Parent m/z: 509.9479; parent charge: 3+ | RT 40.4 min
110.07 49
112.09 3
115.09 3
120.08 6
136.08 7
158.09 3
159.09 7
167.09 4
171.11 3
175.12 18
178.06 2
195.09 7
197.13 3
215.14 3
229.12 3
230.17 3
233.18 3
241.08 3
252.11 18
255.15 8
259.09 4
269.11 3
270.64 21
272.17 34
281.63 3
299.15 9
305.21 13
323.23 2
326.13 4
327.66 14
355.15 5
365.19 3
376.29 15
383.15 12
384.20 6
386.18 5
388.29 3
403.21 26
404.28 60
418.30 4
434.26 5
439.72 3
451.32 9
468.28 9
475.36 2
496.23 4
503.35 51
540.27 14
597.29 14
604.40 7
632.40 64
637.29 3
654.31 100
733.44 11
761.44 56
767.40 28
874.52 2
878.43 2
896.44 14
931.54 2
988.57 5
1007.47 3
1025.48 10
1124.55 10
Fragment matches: y1 175.12; y2 272.17; y3 403.21; y4 540.27; y4 2+ 270.64; y5 597.29; y5 2+ 299.15; y6 654.31; y6 2+ 327.66; y7 767.40; y7 2+ 384.20; y8 896.44; y9 1025.48; y10 1124.55; b1 404.28; b2 503.35; b3 632.40; b4 761.44; b5 874.52; b6 931.54; b7 988.57; y1-NH3 158.09; y2-NH3 255.15; y3-NH3 386.18; y6-NH3 637.29; y8-H2O 878.43; y8-H2O 2+ 439.72; y9-H2O 1007.47; a1 376.29; a2 475.36; a3 604.40; a4 733.44; GH-CO internal 167.09; LG internal 171.11; GH internal 195.09; VE internal 229.12; EE-H2O internal 241.08; GGH internal 252.11; EE internal 259.09; HM internal 269.11; GHM internal 326.13; LGGH internal 365.19; GGHM internal 383.15; H immonium 110.07; R-NH3 immonium 112.09; tag ion 305.21
Matches:
  (tmtpro)-VVEELGGHMPR, confident, 99%
Molecular formula: C60[13C]7H111N17[15N]2O19S; Calculated monoisotopic mass: 1526.8200 Da; Precursor error: +1.2 ppm; Explained intensity: 90%; Source protein: Adenine DNA glycosylase (MUTYH, Q9UIF7); Location: 190-200; Species: Homo sapiens; Residues whose order the peaks leave open: none

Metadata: The analysed material came from Homo sapiens. Recorded for this sample: material: cells. The peptides come from proteins digested with trypsin. Precursor fragmentation: HCD.